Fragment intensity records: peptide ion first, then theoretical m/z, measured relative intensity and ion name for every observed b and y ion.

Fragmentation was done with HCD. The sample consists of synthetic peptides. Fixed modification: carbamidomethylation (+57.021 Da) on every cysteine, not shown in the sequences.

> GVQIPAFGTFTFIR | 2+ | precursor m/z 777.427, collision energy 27
157.097 7 b2
175.119 1 y1
285.156 62 b3
288.203 1 y2
398.240 7 b4
435.271 1 y3
495.293 1 b5
536.319 1 y4
566.330 1 b6
578.811 13 y10++
635.353 4 y11++
683.388 1 y5
713.398 1 b7
784.435 1 y6
841.457 6 y7
988.525 4 y8
1059.562 4 y9
1156.615 100 y10
1269.699 6 y11
1397.758 1 y12

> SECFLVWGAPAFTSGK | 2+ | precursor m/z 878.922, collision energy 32
147.113 4 y1
204.134 5 y2
217.082 12 b2
291.166 15 y3
377.113 45 b3
392.214 28 y4
524.181 18 b4
539.282 20 y5
610.320 3 y6
637.265 19 b5
707.372 100 y7
736.333 6 b6
778.409 23 y8
835.431 74 y9
922.413 4 b7
979.434 2 b8
1021.510 94 y10
1050.471 2 b9
1120.579 35 y11
1233.663 11 y12
1380.731 4 y13
1540.762 1 y14

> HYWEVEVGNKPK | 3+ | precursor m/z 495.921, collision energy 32
147.113 5 y1
243.655 1 y4++
244.108 1 b3++
244.166 22 y2
272.166 5 y5++
301.130 42 b2
308.629 5 b4++
321.700 13 y6++
358.164 2 b5++
372.261 8 y3
386.222 2 y7++
435.756 2 y8++
486.303 8 y4
487.209 21 b3
543.325 89 y5
593.317 1 y10++
616.251 100 b4
642.393 58 y6
674.848 1 y11++
715.320 48 b5
771.436 26 y7
844.362 36 b6
870.504 4 y8
943.431 1 b7
999.547 2 y9
1114.495 1 b9

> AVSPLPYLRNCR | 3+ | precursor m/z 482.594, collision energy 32
171.113 15 b2
175.119 2 y1
258.145 3 b3
335.150 1 y2
359.693 1 y5++
441.224 1 y6++
449.193 1 y3
489.751 56 y7++
546.293 16 y8++
594.819 46 y9++
638.335 100 y10++
687.869 3 y11++
718.378 1 y5
881.441 1 y6
978.494 3 y7